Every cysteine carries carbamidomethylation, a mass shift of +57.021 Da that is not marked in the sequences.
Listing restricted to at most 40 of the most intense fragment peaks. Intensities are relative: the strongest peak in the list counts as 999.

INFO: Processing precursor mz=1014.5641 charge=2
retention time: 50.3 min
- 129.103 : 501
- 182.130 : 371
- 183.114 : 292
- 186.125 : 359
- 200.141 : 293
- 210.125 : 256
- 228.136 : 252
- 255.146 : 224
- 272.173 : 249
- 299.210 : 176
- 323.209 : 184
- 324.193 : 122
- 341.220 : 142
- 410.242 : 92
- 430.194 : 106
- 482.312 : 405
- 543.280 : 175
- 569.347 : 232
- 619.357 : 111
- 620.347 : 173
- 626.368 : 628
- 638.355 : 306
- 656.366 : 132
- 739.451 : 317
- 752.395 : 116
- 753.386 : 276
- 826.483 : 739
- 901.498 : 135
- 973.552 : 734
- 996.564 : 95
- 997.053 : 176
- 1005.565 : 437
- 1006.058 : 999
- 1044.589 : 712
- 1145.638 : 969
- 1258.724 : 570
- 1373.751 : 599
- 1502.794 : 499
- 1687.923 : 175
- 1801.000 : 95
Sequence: QVLGKEDLTAFSLGSPLPR (prob. 99%)
Modifications: none
Elemental formula: C91H150N24O28
Calculated mass: 2027.1051 Da
Explained intensity: 83%
Cleavages seen: 14 of 18
Protein match: Amine oxidase [copper-containing] 2 (AOC2, O75106)
Protein's organism: Homo sapiens
Observed mass: 2027.114 Da
Peak annotations:
272.173: y2
482.312: y4
569.347: y5
626.368: y6
739.451: y7
826.483: y8
973.552: y9
1044.589: y10
1145.638: y11
1258.724: y12
1373.751: y13
1502.794: y14
1687.923: y16
1801.000: y17
228.136: b2
341.220: b3
255.146: y2-NH3
210.125: b2-H2O
323.209: b3-H2O
324.193: b3-NH3
638.355: b6-NH3
752.395: b7-H2O
753.386: b7-NH3
200.141: a2
1005.565: p-H2O^2
1006.058: p-NH3^2
186.125: GK internal
299.210: LGK internal
430.194: GKED internal

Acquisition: The sample derives from Homo sapiens. The protease used was trypsin. The spectra were recorded with HCD fragmentation.